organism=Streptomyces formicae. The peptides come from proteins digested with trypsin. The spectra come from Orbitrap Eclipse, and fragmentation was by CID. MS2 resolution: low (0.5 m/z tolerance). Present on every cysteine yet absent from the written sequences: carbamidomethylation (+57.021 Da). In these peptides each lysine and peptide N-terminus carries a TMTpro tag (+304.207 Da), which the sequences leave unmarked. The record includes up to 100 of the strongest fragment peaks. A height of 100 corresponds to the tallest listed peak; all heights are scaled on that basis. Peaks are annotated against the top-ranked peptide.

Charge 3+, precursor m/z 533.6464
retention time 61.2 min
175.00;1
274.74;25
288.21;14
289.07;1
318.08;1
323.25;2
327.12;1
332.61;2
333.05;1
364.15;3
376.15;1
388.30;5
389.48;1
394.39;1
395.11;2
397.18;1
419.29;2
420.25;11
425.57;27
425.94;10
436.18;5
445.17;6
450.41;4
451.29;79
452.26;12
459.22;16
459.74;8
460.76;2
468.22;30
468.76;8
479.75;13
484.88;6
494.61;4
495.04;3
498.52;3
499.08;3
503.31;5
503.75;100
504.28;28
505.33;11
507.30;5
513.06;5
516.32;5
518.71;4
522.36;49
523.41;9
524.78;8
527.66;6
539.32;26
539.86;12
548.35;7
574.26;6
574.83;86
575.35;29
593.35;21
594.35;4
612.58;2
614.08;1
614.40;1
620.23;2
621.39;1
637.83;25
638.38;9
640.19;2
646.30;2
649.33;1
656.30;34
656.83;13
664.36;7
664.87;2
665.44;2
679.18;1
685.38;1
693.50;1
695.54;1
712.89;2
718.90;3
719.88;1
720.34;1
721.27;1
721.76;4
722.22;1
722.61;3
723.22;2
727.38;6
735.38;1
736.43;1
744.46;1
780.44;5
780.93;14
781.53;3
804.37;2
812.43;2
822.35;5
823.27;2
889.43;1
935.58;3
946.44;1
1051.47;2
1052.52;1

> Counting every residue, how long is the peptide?
Number of residues: 10.

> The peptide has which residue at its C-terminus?
Lysine, written K.

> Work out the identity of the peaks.
y1+ +K: 451.29
y2+ +A: 522.36
y3+ +A: 593.35
y4+ +A: 664.36
b3+ +SEV: 620.23
b5+ +DS: 822.35
b6+ +L: 935.58
b6++: 468.22
b7++ +A: 503.75
b8++ +A: 539.32
b9++ +A: 574.83
b2-H2O+: 503.31
b6-H2O++: 459.22
a1+: 364.15
y1+ isotope: 452.26
y2+ isotope: 523.41
y3+ isotope: 594.35
b5+ isotope: 823.27

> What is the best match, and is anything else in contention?
SEVDSLAAAK
Posterior probability: 0.99

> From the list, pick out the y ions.
y1, y2, y3 and y4.

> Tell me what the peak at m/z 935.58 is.
The ion at m/z 935.58 is b6+, corresponding to the first 6 residues (SEVDSL), charge 1+.

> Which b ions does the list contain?
b3, b5, b6, b7, b8 and b9.